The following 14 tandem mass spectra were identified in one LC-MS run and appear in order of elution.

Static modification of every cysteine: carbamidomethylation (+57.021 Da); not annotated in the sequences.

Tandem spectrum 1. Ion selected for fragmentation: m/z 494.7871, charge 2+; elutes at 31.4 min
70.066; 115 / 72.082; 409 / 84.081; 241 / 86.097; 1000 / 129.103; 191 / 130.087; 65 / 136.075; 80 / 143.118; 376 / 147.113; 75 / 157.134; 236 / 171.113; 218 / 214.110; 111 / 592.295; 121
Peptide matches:
#1 AVILTAEGSK, probability 0.90
Calculated monoisotopic mass: 987.5601 Da
Peak annotations: 72.082 [imm. V], 84.081 [imm. K-17], 86.097 [imm. L/I], 129.103 [y1-18], 130.087 [y1-17], 143.118 [a2], 147.113 [y1], 171.113 [b2], 592.295 [y6]

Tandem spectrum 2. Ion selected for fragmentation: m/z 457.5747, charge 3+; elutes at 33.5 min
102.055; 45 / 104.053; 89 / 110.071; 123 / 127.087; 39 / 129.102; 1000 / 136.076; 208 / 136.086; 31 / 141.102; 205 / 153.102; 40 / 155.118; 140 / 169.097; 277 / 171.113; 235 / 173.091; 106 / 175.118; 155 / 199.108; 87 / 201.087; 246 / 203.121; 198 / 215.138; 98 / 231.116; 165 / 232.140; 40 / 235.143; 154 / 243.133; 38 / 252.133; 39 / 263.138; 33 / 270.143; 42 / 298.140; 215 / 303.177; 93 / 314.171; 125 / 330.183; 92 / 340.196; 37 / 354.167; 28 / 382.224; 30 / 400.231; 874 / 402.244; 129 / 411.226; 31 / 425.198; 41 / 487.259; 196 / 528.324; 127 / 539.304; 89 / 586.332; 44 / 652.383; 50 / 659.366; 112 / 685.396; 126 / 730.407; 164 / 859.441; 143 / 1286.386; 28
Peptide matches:
#1 TPAEIEAMKPAGR, probability 0.99
Calculated monoisotopic mass: 1369.7024 Da
Peak annotations: 102.055 [imm. E], 104.053 [imm. M], 171.113 [a2], 175.118 [y1], 199.108 [b2], 232.140 [y2], 252.133 [b3-18], 270.143 [b3], 298.140 [PAE internal], 303.177 [y3], 314.171 [AEI internal], 330.183 [y6^2], 400.231 [y4], 411.226 [PAEI internal], 528.324 [y5], 659.366 [y6], 730.407 [y7], 859.441 [y8]

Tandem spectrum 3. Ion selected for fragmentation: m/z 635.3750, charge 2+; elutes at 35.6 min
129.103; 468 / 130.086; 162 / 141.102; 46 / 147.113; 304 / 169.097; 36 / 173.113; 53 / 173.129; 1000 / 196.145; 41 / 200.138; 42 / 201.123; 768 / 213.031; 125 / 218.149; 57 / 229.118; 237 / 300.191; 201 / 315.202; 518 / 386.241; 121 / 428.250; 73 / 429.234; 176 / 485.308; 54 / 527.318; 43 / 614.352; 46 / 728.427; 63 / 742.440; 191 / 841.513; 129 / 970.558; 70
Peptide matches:
#1 SLVEVKEVAPAK, probability 0.99
Calculated monoisotopic mass: 1268.7340 Da
Peak annotations: 129.103 [y1-18], 130.086 [y1-17], 141.102 [AP-28 internal], 147.113 [y1], 169.097 [AP internal], 173.129 [a2], 200.138 [y2-18], 201.123 [b2], 218.149 [y2], 229.118 [VE internal], 300.191 [b3], 315.202 [y3], 386.241 [y4], 428.250 [KEVA internal], 429.234 [b4], 485.308 [y5], 614.352 [y6], 742.440 [y7], 841.513 [y8], 970.558 [y9]

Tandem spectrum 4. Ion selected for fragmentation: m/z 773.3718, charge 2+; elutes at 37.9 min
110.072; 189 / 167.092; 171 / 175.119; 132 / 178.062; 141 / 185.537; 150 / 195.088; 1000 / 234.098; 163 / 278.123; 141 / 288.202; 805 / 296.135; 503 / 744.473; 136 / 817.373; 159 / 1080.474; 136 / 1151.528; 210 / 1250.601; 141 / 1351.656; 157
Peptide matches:
#1 GHTVASASTMEADLR, probability 0.90
Calculated monoisotopic mass: 1544.7253 Da
Peak annotations: 110.072 [imm. H], 167.092 [a2], 175.119 [y1], 195.088 [b2], 278.123 [b3-18], 288.202 [y2], 296.135 [b3], 1151.528 [y11], 1250.601 [y12], 1351.656 [y13]

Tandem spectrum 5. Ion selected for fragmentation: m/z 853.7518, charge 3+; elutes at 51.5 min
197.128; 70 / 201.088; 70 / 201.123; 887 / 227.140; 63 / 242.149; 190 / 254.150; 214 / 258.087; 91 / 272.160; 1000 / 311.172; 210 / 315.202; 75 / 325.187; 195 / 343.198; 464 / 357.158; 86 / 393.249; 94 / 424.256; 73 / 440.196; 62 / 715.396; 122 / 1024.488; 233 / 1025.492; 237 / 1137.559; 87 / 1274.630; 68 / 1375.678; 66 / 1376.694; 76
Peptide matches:
#1 SIAAVAEGEPCVTHIGHDGAGHFVK, probability 0.90
Calculated monoisotopic mass: 2558.2336 Da
Peak annotations: 197.128 [y3^2], 201.088 [AE internal], 201.123 [b2], 242.149 [AAV internal], 254.150 [b3-18], 272.160 [b3], 315.202 [a4], 325.187 [b4-18], 343.198 [b4], 357.158 [PCV internal], 393.249 [y3], 424.256 [b5-18], 715.396 [y7], 1024.488 [y10], 1025.492 [y10+i], 1137.559 [y11], 1274.630 [y12], 1375.678 [y13]

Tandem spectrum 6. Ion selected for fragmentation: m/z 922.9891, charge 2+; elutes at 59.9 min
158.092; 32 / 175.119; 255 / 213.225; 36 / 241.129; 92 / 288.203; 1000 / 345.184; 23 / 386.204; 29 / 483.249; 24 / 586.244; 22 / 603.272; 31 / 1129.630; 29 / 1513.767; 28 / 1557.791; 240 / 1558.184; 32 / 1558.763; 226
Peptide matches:
#1 TRSEEILTATGVSPDLR, probability 0.90
Calculated monoisotopic mass: 1843.9640 Da
Peak annotations: 158.092 [y1-17], 175.119 [y1], 241.129 [b2-17], 288.203 [y2], 345.184 [b3], 386.204 [y3-17], 483.249 [y4-17], 586.244 [b5-17], 603.272 [b5], 1129.630 [y11], 1557.791 [b15]

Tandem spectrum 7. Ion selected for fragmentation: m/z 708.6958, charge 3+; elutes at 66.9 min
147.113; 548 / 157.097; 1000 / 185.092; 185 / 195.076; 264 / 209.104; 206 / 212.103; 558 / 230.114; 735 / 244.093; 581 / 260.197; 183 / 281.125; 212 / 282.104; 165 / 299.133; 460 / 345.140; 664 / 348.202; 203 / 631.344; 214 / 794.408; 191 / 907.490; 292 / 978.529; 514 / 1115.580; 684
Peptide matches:
#1 GVTQDPSNPIHALYGENALK, probability 0.90
Calculated monoisotopic mass: 2123.0647 Da
Peak annotations: 147.113 [y1], 157.097 [b2], 185.092 [PS internal], 209.104 [HA internal], 212.103 [NP internal], 230.114 [TQ internal], 244.093 [QD internal], 260.197 [y2], 281.125 [PSN-18 internal], 299.133 [PSN internal], 345.140 [TQD internal], 348.202 [PIH internal], 631.344 [y6], 794.408 [y7], 907.490 [y8], 978.529 [y9], 1115.580 [y10]

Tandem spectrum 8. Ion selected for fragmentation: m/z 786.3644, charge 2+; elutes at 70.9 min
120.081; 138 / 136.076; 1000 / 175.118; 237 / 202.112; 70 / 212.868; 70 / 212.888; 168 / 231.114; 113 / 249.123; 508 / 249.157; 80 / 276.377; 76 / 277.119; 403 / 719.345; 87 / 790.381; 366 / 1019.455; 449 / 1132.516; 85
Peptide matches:
#1 EFYINDAGVQMER, probability 0.90
Calculated monoisotopic mass: 1570.7086 Da
Peak annotations: 120.081 [imm. F], 136.076 [imm. Y], 175.118 [y1], 249.123 [a2], 277.119 [b2], 719.345 [y6], 790.381 [y7], 1019.455 [y9]

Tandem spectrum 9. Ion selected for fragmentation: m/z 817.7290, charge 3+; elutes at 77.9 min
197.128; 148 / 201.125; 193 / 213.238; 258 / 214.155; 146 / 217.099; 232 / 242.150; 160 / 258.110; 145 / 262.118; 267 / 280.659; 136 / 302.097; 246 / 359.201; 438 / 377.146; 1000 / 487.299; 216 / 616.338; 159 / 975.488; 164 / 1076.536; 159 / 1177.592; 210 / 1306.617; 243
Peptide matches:
#1 FNDIQIGDEIETTEMVEKPRS, probability 0.90
Calculated monoisotopic mass: 2450.1635 Da
Peak annotations: 214.155 [IQ-28 internal], 242.150 [IQ internal], 262.118 [b2], 302.097 [GDE internal], 359.201 [y3], 377.146 [b3], 487.299 [y4], 616.338 [y5], 975.488 [y8], 1076.536 [y9], 1177.592 [y10], 1306.617 [y11]

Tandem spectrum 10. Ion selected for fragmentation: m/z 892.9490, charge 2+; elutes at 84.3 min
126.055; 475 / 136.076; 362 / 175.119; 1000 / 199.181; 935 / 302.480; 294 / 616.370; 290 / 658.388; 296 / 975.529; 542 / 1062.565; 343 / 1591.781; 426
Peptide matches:
#1 ILEGYM(+15.99)SPFDATVVAR, probability 0.90
Calculated monoisotopic mass: 1783.8815 Da
Peak annotations: 136.076 [imm. Y], 175.119 [y1], 199.181 [a2], 616.370 [y6], 975.529 [y9], 1062.565 [y10]

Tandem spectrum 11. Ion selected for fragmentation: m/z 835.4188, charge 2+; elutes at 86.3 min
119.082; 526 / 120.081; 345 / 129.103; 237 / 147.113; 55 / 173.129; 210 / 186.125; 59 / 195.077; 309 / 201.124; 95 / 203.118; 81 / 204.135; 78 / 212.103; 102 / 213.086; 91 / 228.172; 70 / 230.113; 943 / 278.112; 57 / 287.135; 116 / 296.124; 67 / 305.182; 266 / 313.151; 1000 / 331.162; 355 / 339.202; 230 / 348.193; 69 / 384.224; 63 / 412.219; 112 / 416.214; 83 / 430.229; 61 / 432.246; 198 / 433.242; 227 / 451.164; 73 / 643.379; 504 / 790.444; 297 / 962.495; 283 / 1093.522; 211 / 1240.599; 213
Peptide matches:
#1 TQTVFMGDFPLQTGK, probability 0.99
Calculated monoisotopic mass: 1668.8181 Da
Peak annotations: 120.081 [imm. F], 129.103 [y1-18], 147.113 [y1], 173.129 [TV-28 internal], 186.125 [y2-18], 201.124 [TV internal], 204.135 [y2], 212.103 [b2-18], 213.086 [b2-17], 230.113 [b2], 287.135 [QTG internal], 305.182 [y3], 313.151 [b3-18], 331.162 [b3], 339.202 [PLQ internal], 348.193 [TVF internal], 412.219 [b4-18], 416.214 [y4-17], 430.229 [b4], 433.242 [y4], 451.164 [FMGD internal], 643.379 [y6], 790.444 [y7], 962.495 [y9], 1093.522 [y10], 1240.599 [y11]

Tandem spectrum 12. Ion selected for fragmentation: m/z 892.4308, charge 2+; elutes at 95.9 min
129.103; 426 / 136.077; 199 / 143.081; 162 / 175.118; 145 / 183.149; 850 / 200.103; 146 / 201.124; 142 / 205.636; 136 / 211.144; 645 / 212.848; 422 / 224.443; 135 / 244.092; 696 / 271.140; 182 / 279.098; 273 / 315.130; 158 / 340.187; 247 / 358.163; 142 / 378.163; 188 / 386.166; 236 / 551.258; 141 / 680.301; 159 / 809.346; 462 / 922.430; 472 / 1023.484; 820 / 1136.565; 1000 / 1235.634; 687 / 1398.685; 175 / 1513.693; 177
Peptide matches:
#1 AAQDYVLTLEEMSGTR, probability 0.99
Calculated monoisotopic mass: 1782.8458 Da
Peak annotations: 136.077 [imm. Y], 143.081 [b2], 175.118 [y1], 200.103 [AQ internal], 244.092 [QD internal], 271.140 [b3], 279.098 [DY internal], 315.130 [AQD internal], 378.163 [DYV internal], 386.166 [b4], 551.258 [y5], 680.301 [y6], 809.346 [y7], 922.430 [y8], 1023.484 [y9], 1136.565 [y10], 1235.634 [y11], 1398.685 [y12], 1513.693 [y13]

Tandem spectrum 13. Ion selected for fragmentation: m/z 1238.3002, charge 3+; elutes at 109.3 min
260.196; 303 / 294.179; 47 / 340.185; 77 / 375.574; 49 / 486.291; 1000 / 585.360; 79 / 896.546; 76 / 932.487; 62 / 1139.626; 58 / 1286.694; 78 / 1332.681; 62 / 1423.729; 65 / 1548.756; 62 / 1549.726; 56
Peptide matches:
#1 YREQLLETVAETDEELLEKHFGGEPLTVPEIK, probability 0.90
Calculated monoisotopic mass: 3711.8883 Da
Peak annotations: 260.196 [y2], 340.185 [EPL internal], 486.291 [y4], 585.360 [y5], 896.546 [y8], 932.487 [b7], 1139.626 [y11], 1286.694 [y12], 1332.681 [b11], 1548.756 [b13]

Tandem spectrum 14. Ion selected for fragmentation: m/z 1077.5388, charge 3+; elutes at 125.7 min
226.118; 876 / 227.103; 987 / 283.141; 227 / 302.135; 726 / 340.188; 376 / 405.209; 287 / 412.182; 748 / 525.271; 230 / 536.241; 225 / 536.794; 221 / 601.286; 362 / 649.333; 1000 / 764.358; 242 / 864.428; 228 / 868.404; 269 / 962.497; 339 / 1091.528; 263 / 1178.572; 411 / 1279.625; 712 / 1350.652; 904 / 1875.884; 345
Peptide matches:
#1 SDVVAETTTLPEIPQGEIATSEVVDLMTER, probability 0.90
Calculated monoisotopic mass: 3229.5912 Da
Peak annotations: 226.118 [PQ internal], 227.103 [PE internal], 283.141 [PQG internal], 302.135 [b3], 340.188 [LPE internal], 405.209 [y3], 412.182 [PQGE internal], 536.241 [y4], 601.286 [b6], 649.333 [y5], 764.358 [y6], 962.497 [y8], 1091.528 [y9], 1178.572 [y10], 1279.625 [y11], 1350.652 [y12]

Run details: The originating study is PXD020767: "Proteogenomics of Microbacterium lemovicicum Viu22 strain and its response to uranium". Sample origin: Microbacterium sp. LEw-1055. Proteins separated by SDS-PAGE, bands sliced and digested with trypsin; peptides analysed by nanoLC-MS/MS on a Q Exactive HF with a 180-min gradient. Experimental condition: strain: Viu22. Digestion of the proteins employed trypsin. These spectra were measured on Q Exactive HF.